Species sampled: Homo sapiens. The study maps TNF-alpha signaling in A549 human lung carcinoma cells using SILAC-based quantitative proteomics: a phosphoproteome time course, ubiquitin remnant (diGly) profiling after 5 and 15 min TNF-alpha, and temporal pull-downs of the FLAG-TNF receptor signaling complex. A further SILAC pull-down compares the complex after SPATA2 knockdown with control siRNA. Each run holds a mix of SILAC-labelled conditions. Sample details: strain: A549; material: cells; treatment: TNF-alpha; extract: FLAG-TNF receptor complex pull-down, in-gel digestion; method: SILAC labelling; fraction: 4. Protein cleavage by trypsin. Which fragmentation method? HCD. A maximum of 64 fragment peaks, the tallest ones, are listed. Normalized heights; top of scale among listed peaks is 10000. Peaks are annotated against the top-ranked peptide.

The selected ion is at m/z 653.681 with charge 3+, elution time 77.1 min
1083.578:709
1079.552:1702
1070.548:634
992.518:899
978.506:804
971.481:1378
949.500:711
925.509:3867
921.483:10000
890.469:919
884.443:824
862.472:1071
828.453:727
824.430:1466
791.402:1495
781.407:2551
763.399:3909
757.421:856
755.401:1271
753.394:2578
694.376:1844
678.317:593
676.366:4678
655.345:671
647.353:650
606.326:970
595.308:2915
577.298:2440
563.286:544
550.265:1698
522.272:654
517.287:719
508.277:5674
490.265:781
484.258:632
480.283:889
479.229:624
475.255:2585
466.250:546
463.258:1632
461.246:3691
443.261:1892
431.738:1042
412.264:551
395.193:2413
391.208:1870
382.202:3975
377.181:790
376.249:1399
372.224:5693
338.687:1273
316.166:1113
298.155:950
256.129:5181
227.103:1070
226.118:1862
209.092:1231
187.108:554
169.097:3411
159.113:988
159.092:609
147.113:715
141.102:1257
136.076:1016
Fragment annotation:
- 147.113: y1 +K
- 372.224: y3 +PQ
- 443.261: y4 +A
- 606.326: y5 +Y
- 753.394: y6 +F
- 824.430: y7 +A
- 921.483: y8 +P
- 461.246: y8(2+)
- 992.518: y9 +A
- 1079.552: y10 +S
- 227.103: b2 +(ac)-PS
- 395.193: b4 +PA
- 508.277: b5 +I
- 595.308: b6 +S
- 694.376: b7 +V
- 781.407: b8 +S
- 209.092: b2-H2O
- 377.181: b4-H2O
- 490.265: b5-H2O
- 577.298: b6-H2O
- 676.366: b7-H2O
- 763.399: b8-H2O
- 862.472: b9-H2O
- 949.500: b10-H2O
- 480.283: a5
- 141.102: int. PA-CO
- 159.113: int. SV-CO
- 169.097: int. PA
- 187.108: int. SV
- 226.118: int. PQ
- 256.129: int. SPA
- 316.166: int. PAF
- 479.229: int. PAFY
- 550.265: int. PAFYA
- 136.076: imm(Y)
Putative peptide: (ac)-PSPAISVSVSAPAFYAPQK (prob. 99%)
PTMs: acetylation on the N-terminus; Intensity explained: 70%; Protein match: Zyxin (ZYX, Q15942); Species: Homo sapiens; Observed mass: 1958.021 Da; Stretches of unproven order: P1-S2, P3-A4, P17-Q18